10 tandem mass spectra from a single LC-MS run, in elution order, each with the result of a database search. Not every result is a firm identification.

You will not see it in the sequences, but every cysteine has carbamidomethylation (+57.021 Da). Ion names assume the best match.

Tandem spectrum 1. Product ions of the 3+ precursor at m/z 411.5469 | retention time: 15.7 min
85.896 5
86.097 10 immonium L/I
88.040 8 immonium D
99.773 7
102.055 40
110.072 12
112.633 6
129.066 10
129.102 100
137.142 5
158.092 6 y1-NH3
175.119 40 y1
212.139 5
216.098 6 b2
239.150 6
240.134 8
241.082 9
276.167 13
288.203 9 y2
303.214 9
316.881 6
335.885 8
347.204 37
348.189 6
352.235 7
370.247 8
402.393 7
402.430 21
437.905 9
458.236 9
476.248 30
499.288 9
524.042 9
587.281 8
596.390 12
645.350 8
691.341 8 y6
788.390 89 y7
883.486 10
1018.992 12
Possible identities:
* TNTKPDNSSLR - strong, 90%
Further peaks fit a co-eluting peptide: KQIEEQEATR [z=3] - y2 276.167, y3 347.204, b3 370.247, y4 476.248, b4 499.288

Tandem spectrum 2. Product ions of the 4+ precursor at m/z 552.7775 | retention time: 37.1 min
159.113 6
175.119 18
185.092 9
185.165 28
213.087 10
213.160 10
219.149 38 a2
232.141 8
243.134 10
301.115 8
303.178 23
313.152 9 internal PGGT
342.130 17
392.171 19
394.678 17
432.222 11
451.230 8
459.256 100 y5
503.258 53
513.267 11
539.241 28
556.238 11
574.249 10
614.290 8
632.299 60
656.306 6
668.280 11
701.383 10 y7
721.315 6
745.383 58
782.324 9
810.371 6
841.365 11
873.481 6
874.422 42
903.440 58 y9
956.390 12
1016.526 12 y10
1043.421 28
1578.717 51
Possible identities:
* VFGSDKGEPM(ox)KISDIEPGGTK - weak, 60%

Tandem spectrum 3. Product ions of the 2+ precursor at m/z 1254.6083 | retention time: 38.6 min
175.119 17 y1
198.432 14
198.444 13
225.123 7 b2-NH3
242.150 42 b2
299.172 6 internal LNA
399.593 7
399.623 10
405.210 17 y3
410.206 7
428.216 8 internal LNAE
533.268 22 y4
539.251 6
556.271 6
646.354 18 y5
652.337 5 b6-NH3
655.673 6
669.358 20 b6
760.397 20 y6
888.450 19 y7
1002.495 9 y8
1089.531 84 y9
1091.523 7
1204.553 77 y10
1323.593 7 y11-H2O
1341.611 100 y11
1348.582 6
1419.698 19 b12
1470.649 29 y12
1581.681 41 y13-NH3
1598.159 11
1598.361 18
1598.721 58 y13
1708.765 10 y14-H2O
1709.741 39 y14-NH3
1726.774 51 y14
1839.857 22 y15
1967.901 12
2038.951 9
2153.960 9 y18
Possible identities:
* IQLNAELQQEHDSNQNLQTER - very strong, 99%

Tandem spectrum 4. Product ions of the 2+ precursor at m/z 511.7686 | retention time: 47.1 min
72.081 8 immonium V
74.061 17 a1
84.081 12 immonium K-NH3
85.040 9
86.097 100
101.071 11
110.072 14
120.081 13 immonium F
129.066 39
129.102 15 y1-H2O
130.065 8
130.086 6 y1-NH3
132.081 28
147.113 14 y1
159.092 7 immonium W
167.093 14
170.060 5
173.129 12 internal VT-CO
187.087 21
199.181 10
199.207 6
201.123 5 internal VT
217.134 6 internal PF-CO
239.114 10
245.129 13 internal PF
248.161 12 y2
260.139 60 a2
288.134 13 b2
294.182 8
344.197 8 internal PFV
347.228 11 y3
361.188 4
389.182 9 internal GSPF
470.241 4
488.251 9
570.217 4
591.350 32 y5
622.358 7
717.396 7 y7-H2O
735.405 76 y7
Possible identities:
* TWGSPFVTK - very strong, 99%

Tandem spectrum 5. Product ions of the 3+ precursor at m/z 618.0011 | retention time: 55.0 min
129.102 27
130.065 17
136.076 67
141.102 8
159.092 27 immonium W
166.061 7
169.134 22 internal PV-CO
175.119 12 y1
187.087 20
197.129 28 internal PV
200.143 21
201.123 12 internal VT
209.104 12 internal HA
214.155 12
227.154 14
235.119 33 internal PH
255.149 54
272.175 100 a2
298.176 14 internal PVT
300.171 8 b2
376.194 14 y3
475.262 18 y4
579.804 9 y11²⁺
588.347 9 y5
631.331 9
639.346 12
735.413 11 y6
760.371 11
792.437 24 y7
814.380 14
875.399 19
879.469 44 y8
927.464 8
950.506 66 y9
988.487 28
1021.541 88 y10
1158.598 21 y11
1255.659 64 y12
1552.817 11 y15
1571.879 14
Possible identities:
* WIPVTPHAASGFLVSNR - very strong, 99%

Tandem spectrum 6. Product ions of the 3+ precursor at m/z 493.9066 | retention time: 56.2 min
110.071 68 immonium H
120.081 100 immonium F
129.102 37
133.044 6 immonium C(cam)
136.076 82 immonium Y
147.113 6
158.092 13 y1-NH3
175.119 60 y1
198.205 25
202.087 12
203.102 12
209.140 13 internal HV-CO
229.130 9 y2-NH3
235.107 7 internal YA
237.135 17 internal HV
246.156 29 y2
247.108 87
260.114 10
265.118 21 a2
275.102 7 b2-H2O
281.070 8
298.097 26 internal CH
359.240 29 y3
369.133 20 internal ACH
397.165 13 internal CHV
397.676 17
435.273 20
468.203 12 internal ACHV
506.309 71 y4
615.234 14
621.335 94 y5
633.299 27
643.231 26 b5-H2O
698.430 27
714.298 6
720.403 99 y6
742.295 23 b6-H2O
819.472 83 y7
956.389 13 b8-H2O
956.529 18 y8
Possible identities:
* EYACHVVDFLAR - very strong, 99%

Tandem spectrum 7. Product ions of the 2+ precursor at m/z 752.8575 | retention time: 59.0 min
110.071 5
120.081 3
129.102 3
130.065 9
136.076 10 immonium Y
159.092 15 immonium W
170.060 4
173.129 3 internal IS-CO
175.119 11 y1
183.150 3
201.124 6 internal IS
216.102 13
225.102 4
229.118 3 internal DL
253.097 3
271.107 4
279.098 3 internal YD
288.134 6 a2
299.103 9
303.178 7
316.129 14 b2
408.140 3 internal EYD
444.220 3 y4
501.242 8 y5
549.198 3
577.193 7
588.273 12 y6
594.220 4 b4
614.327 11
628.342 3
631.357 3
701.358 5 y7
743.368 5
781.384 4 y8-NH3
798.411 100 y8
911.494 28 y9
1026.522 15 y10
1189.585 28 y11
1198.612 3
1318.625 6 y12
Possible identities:
* WEYDLPISGPGDR - very strong, 99%

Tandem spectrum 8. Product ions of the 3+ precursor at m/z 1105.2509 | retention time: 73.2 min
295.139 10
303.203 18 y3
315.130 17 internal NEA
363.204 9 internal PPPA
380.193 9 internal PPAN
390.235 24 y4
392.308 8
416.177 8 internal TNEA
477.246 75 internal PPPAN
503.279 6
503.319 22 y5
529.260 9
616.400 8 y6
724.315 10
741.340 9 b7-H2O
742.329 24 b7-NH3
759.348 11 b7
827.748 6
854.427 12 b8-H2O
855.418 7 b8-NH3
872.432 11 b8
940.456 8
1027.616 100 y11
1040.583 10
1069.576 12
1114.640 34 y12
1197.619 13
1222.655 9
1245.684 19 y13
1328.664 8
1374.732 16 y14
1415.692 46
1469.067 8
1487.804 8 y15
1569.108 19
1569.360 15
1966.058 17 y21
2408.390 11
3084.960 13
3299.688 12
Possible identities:
* ITETNEALPPPANPGPGGLLEMSPGGTVILSVGK - strong, 90%

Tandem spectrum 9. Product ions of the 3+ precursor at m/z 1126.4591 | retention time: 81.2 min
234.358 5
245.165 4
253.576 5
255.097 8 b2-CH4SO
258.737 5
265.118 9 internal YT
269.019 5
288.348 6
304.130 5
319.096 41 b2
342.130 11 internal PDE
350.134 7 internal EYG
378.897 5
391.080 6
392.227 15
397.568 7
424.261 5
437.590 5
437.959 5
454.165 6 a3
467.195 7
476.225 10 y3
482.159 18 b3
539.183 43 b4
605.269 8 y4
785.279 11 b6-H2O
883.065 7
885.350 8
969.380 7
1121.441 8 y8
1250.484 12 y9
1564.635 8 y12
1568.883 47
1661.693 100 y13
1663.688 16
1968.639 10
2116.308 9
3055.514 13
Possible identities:
* (ac)-M(ox)EYGYTVYPDEYFPSVQEEEEEEWDR - strong, 90%

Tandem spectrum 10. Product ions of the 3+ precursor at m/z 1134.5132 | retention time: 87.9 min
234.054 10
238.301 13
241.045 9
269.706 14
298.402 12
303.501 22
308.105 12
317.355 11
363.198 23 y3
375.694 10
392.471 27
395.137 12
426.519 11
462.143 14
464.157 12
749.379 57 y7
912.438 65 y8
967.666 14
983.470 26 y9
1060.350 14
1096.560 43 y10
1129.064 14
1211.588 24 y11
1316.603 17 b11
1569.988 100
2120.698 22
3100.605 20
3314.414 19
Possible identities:
* EDFDNLRDPLTEEEQDMLDLAYGLTDTSR - strong, 90%

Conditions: The sample was sourced from Schistosoma mansoni. Sample conditions: material: esophageal fragment; time: adult, 45 days after mouse infection. Digestion was done with trypsin.